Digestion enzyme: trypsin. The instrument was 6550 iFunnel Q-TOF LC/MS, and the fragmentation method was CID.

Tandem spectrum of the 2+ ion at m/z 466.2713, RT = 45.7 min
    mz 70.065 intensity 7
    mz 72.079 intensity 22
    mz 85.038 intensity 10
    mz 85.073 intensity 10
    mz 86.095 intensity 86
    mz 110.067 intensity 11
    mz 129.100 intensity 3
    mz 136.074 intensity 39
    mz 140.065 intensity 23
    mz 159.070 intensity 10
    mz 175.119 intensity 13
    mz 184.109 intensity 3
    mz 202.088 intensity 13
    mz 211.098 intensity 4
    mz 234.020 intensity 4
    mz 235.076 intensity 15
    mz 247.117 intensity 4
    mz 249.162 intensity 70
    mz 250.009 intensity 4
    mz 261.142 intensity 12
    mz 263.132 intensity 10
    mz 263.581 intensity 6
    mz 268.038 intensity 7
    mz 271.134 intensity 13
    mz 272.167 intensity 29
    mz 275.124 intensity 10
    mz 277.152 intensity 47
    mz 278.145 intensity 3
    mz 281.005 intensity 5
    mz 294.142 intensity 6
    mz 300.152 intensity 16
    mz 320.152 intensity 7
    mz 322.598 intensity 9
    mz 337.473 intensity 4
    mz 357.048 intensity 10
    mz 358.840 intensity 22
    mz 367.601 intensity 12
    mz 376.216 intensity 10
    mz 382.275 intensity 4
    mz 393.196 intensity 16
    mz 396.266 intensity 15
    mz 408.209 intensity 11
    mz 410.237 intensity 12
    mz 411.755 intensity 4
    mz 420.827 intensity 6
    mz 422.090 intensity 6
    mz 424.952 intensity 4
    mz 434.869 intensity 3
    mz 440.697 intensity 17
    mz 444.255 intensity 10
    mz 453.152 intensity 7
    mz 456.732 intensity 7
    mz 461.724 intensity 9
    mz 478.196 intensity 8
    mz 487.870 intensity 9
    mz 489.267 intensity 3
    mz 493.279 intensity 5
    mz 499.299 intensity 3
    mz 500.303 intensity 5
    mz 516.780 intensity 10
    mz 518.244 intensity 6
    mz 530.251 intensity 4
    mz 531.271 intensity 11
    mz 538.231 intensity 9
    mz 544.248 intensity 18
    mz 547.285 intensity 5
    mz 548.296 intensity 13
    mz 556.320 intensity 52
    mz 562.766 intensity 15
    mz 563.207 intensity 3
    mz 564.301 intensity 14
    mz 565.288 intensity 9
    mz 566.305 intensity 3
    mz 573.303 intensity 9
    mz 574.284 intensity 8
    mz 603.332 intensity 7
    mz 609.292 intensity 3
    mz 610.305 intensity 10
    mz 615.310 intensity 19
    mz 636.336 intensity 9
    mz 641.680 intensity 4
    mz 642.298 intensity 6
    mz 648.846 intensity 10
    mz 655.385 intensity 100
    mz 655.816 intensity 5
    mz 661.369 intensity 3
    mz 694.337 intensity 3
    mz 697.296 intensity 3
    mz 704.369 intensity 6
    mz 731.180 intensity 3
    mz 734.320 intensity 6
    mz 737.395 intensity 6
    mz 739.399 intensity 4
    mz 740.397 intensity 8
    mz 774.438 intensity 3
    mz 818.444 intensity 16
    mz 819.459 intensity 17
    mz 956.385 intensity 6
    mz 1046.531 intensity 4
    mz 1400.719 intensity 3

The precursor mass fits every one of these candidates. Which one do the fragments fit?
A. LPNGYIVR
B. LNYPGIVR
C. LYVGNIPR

Best fit: C
b and y ions matched: 2 for A, 2 for B and 9 for C.

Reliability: 0.99
Peak identities:
* 70.065 = imm(P)
* 72.079 = imm(V)
* 86.095 = imm(L/I)
* 136.074 = imm(Y)
* 175.119 = y1
* 249.162 = a2
* 272.167 = y2
* 277.152 = b2
* 376.216 = b3
* 499.299 = y4
* 530.251 = b5-17
* 547.285 = b5
* 556.320 = y5
* 655.385 = y6
* 739.399 = b7-18
* 740.397 = b7-17
* 818.444 = y7